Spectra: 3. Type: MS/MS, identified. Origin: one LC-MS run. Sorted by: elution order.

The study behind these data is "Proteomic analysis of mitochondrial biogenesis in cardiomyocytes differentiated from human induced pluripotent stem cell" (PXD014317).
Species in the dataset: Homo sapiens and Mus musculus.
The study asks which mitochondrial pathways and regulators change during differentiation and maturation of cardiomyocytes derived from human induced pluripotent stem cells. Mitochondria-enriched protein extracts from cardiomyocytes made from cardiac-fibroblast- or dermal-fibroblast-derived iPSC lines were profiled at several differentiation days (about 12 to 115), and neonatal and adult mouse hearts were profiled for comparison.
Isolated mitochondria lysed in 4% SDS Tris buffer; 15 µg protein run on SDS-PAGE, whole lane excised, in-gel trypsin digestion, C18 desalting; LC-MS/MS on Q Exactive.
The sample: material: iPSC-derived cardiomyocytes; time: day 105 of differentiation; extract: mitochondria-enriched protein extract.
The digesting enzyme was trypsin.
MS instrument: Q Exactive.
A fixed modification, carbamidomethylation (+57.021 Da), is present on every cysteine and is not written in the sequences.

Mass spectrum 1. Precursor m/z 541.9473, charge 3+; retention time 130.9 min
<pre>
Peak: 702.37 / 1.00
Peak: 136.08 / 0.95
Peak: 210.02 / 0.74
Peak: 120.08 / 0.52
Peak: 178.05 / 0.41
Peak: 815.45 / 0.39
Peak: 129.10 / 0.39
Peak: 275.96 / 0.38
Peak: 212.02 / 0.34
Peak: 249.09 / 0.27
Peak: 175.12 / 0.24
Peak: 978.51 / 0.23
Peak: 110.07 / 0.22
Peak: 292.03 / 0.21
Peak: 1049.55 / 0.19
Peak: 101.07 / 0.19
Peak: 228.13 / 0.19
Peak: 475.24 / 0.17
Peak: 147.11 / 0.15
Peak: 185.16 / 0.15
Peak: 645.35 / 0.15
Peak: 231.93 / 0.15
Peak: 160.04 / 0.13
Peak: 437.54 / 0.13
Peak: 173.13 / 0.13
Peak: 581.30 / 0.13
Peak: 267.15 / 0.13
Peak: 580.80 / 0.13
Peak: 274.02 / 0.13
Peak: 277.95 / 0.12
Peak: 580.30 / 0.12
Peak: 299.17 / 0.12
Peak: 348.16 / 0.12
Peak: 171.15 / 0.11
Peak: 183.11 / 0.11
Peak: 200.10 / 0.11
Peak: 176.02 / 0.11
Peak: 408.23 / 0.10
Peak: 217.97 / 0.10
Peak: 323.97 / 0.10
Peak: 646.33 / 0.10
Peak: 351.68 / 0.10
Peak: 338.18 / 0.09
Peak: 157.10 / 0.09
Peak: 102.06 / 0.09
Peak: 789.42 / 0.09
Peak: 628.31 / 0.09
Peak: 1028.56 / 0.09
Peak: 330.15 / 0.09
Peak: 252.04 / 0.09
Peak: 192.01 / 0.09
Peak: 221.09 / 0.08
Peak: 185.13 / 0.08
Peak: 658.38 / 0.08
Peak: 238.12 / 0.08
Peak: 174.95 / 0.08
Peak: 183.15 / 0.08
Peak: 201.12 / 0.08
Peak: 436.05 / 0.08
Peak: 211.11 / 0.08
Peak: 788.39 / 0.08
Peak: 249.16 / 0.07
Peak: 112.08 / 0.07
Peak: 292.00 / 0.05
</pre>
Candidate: M[+15.9949]TVVQAYIGGIHYR
ID confidence: 99%
Interpreted peaks:
m/z 101.07: imm. Q
m/z 110.07: imm. H
m/z 136.08: imm. Y
m/z 173.13: internal TV-28
m/z 175.12: y1
m/z 183.11: internal TV-18
m/z 200.10: internal QA
m/z 201.12: internal TV
m/z 221.09: a2
m/z 228.13: internal VQ
m/z 238.12: y3(2+)
m/z 249.09: b2
m/z 299.17: internal VQA
m/z 330.15: b3-18
m/z 338.18: y2
m/z 348.16: b3
m/z 351.68: y6(2+)
m/z 408.23: y7(2+)
m/z 475.24: y3
m/z 580.80: y10-17(2+)
m/z 581.30: y10-17(2+) 13C
m/z 628.31: b6-18
m/z 645.35: y5
m/z 702.37: y6
m/z 815.45: y7
m/z 978.51: y8
m/z 1049.55: y9

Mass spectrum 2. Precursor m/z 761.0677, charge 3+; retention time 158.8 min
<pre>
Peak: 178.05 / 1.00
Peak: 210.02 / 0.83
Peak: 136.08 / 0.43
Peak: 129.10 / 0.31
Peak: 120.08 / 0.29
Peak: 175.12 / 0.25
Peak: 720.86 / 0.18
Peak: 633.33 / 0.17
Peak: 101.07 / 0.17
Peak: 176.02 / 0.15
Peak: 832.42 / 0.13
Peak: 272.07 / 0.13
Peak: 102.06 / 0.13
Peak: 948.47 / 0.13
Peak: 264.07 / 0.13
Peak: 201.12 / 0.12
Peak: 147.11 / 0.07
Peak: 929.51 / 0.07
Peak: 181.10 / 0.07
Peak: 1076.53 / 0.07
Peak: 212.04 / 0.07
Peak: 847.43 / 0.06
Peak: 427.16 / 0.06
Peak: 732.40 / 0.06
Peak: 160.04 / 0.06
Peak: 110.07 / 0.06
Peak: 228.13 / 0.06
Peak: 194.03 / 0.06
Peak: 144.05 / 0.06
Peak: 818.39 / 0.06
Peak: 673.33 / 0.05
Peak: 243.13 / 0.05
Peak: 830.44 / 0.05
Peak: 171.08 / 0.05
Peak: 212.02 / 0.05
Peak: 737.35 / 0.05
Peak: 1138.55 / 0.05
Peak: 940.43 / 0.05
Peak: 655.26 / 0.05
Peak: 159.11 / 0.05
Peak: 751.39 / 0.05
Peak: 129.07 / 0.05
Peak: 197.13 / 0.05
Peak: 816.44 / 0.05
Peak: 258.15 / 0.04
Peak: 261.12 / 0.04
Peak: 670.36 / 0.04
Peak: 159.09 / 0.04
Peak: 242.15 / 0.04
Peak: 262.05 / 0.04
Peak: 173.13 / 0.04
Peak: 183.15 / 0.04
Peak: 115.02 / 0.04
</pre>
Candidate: KAAQLGFGGVYIQTDVGGSGLSR
ID confidence: 90%
Interpreted peaks:
m/z 101.07: imm. Q
m/z 120.08: imm. F
m/z 136.08: imm. Y
m/z 175.12: y1
m/z 258.15: internal SGL
m/z 633.33: y7
m/z 732.40: y8
m/z 816.44: b16-17(2+)
m/z 830.44: b9
m/z 847.43: y9
m/z 929.51: b10
m/z 948.47: y10
m/z 1076.53: y11

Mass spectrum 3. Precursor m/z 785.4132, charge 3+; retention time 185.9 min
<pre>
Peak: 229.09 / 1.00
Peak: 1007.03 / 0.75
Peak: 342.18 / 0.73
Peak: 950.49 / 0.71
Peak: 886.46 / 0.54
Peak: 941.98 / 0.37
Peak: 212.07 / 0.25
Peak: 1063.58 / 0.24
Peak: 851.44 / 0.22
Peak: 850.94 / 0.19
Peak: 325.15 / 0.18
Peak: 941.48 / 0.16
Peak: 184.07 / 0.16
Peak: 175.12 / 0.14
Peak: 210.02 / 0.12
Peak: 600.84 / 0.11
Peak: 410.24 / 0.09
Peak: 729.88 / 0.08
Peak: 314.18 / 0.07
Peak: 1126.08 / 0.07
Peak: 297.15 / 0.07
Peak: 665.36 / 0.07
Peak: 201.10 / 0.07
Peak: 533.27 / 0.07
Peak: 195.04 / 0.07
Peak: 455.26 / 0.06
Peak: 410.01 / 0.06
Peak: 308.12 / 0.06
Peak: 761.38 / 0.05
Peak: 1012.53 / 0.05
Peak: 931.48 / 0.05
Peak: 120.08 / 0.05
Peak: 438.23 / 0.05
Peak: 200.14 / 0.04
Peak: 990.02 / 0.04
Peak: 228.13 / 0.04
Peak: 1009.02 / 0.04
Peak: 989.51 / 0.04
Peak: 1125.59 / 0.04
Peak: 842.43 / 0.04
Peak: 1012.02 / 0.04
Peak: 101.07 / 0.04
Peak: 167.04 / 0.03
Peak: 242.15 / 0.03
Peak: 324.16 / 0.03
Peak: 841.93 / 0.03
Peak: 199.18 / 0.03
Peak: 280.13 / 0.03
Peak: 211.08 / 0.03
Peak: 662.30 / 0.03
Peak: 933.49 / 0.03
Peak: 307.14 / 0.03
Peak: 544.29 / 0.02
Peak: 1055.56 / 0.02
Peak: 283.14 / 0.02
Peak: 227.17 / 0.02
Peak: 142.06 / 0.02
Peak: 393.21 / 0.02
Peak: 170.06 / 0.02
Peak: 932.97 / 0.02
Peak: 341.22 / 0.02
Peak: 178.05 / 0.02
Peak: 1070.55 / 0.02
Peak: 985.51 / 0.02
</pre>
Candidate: NNLLQAELEELRAVVEQTER
ID confidence: 99%
Interpreted peaks:
m/z 101.07: imm. Q
m/z 175.12: y1
m/z 199.18: internal LL-28
m/z 200.14: internal NL-28
m/z 201.10: a2
m/z 211.08: b2-18
m/z 212.07: b2-17
m/z 227.17: internal LL
m/z 228.13: internal NL
m/z 229.09: b2
m/z 242.15: internal LQ
m/z 314.18: a3
m/z 324.16: b3-18
m/z 325.15: b3-17
m/z 341.22: internal NLL
m/z 342.18: b3
m/z 438.23: b4-17
m/z 455.26: b4
m/z 533.27: y4
m/z 544.29: y9(2+)
m/z 600.84: y10(2+)
m/z 662.30: y5
m/z 665.36: y11(2+)
m/z 729.88: y12(2+)
m/z 761.38: y6
m/z 841.93: y14-18(2+)
m/z 842.43: y7-18
m/z 850.94: y14(2+)
m/z 851.44: y14(2+) 13C
m/z 886.46: y15(2+)
m/z 931.48: y8
m/z 941.48: y16-18(2+)
m/z 941.98: y16-17(2+)
m/z 950.49: y16(2+)
m/z 1007.03: y17(2+)
m/z 1063.58: y18(2+)
m/z 1070.55: y9-17